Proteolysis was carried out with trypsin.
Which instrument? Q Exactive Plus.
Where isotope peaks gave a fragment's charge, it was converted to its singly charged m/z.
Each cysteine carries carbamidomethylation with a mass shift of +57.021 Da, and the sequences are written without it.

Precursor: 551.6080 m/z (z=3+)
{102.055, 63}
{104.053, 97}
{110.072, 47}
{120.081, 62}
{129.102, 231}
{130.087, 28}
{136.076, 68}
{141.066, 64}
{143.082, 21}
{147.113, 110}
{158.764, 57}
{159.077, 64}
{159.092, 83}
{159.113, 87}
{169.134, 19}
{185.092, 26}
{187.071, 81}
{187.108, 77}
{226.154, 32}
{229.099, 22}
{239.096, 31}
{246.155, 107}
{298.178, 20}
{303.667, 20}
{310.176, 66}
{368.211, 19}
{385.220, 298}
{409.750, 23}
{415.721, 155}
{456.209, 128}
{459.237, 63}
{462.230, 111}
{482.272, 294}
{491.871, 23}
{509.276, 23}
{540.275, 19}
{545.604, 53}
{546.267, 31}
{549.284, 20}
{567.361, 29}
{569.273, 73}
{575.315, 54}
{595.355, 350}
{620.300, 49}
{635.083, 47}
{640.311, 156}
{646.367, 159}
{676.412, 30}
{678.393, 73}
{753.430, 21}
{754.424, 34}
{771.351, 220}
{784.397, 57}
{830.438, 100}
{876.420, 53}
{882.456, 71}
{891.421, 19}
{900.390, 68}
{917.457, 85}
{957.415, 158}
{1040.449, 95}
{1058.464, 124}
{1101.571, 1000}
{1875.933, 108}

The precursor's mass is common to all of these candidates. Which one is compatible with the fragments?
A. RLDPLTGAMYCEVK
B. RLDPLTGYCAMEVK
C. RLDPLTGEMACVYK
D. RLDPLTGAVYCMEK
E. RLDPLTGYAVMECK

C, that is, RLDPLTGEMACVYK. b and y ions with a match: 9 for A, 9 for B, 14 for C, 9 for D and 9 for E.

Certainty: very high
Fragment annotation: 595.355 is b5, 385.220 is b3, 482.272 is b4, 129.102 is y1-H2O, 771.351 is y6, 957.415 is y8, 640.311 is y5, 1058.464 is y9, 147.113 is y1, 104.053 is imm(M), 1040.449 is y9-H2O, 187.071 is internal GE, 678.393 is b6-H2O, 569.273 is y4, 882.456 is b8, 136.076 is imm(Y), 900.390 is y7, 310.176 is y2, 159.077 is internal TG, 141.066 is internal TG-H2O, 102.055 is imm(E), 545.604 is prec-H2O+++, 567.361 is a5, 130.087 is y1-NH3, 753.430 is b7, 298.178 is b5++, 368.211 is b7-H2O++